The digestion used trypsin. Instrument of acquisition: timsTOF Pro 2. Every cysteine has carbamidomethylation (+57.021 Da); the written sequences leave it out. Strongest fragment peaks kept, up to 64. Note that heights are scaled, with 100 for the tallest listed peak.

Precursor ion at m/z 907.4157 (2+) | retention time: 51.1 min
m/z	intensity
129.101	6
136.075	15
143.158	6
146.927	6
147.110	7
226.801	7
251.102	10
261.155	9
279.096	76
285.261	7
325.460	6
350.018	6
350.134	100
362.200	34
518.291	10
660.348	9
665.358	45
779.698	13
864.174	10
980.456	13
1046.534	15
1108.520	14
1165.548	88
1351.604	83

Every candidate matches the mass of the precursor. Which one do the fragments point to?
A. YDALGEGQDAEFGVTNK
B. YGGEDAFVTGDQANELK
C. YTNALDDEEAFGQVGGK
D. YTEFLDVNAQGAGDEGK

Option A: YDALGEGQDAEFGVTNK.

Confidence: 99%
Peaks accounted for: b3 350.134, y11 1165.548, y13 1351.604, b2 279.096, y6 665.358, y3 362.200, Imm-Y 136.075, y10 1108.520, y9 980.456, a2 251.102, y5 518.291, y2 261.155, y1 147.110, y1-H2O 129.101